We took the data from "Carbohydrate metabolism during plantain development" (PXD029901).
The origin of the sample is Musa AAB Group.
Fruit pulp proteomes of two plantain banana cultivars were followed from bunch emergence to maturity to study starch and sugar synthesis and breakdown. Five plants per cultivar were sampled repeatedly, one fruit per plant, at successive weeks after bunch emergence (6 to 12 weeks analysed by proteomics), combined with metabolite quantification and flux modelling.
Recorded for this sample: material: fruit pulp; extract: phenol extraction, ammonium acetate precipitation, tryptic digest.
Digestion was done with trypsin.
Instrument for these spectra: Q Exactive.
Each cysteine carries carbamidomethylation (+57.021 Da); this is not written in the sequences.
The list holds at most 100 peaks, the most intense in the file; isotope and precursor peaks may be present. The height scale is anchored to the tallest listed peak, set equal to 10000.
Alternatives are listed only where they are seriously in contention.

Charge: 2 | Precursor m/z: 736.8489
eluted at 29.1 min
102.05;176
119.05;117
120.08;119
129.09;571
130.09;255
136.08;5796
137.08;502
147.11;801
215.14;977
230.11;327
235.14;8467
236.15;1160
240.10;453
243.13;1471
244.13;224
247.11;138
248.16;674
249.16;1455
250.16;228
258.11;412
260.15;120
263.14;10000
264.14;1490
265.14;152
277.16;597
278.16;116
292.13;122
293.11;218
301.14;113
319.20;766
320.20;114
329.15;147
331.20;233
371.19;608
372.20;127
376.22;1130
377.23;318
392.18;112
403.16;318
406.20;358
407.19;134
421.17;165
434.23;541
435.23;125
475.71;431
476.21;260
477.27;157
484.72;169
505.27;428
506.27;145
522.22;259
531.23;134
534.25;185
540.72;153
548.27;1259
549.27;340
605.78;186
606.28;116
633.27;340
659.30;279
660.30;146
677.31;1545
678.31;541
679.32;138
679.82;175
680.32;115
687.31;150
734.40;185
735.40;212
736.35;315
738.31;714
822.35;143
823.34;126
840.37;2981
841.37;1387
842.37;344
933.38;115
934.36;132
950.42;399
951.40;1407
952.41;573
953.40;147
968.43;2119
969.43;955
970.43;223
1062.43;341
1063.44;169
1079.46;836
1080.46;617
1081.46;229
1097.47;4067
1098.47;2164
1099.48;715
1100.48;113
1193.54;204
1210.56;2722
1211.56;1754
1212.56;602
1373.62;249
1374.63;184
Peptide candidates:
  VYIEQYENDATK, 0.99
Mods: none | Elemental formula: C65H97N15O24 | Calculated monoisotopic mass: 1471.6831 Da | Precursor error: +0.1 ppm | Matched intensity: 91% | Backbone bonds with an ion: 10 of 11 | Stretches of unproven order: T11-K12
Identified fragments: imm(E) (102.05); y1-NH3+ (130.09); imm(Y) (136.08); imm(Y) iso1 (137.08); int IE-CO (215.14); a2+ (235.14); a2+ iso1 (236.15); int EQ-H2O (240.10); int IE (243.13); y2+ (248.16); int YI-CO (249.16); int YI-CO iso1 (250.16); int EQ (258.11); b2+ (263.14); b2+ iso1 (264.14); int YI (277.16); int YI iso1 (278.16); int QY (292.13); int YE (293.11); y3+ (319.20); y3+ iso1 (320.20); int IEQ (371.19); int IEQ iso1 (372.20); b3+ (376.22); b3+ iso1 (377.23); int EQY-H2O (403.16); int YIE (406.20); int EQY (421.17); y4+ (434.23); y4+ iso1 (435.23); y8-H2O++ (475.71); y8-H2O++ iso1 (476.21); a4+ (477.27); y8++ (484.72); b4+ (505.27); b4+ iso1 (506.27); y5-NH3+ (531.23); int YIEQ (534.25); y9-NH3++ (540.72); y5+ (548.27); y5+ iso1 (549.27); y10++ (605.78); y10++ iso1 (606.28); y6-H2O+ (659.30); y6+ (677.31); y6+ iso1 (678.31); y6+ iso2 (679.32); y6+ iso3 (680.32); y11++ (687.31); y7+ (840.37); y7+ iso1 (841.37); y7+ iso2 (842.37); y8-H2O+ (950.42); y8-NH3+ (951.40); y8-NH3+ iso1 (952.41); y8+ (968.43); y8+ iso1 (969.43); y8+ iso2 (970.43); y9-H2O+ (1079.46); y9-H2O+ iso1 (1080.46); y9-H2O+ iso2 (1081.46); y9+ (1097.47); y9+ iso1 (1098.47); y9+ iso2 (1099.48); y9+ iso3 (1100.48); y10-NH3+ (1193.54); y10+ (1210.56); y10+ iso1 (1211.56); y10+ iso2 (1212.56); y11+ (1373.62); y11+ iso1 (1374.63)